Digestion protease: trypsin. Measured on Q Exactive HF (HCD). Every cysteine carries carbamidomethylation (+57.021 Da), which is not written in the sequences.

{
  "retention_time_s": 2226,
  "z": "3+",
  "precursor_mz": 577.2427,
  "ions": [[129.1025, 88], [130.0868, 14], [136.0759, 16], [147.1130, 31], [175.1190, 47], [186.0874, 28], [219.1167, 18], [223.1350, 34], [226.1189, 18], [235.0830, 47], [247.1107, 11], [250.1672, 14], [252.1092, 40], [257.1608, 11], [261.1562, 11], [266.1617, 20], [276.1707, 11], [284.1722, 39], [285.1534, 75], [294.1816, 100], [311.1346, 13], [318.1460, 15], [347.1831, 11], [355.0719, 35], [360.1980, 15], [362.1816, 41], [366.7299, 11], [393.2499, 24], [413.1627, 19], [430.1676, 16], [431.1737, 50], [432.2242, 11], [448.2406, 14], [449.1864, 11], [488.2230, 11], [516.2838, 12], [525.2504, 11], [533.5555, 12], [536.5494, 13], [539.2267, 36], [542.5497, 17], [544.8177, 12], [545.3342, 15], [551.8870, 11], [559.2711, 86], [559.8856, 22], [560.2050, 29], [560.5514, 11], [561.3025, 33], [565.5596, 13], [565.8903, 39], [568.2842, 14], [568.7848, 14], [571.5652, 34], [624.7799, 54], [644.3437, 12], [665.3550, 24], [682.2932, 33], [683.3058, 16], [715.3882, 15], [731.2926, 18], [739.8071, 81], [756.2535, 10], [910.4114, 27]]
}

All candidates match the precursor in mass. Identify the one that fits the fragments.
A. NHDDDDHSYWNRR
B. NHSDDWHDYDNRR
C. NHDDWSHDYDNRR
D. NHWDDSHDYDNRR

Answer: C
b and y ions with a match: 6 for A, 6 for B, 8 for C and 6 for D.

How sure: secure, 99%
Peak annotations: y11^2 739.8071, y9^2 624.7799, y1 175.1190, b2-NH3 235.0830, y5^2 362.1816, b2 252.1092, y12^3 539.2267, y3^2 223.1350, precursor-NH3^3 571.5652, y10^2 682.2932, y11-NH3^2 731.2926, Imm-Y 136.0759, y7^2 488.2230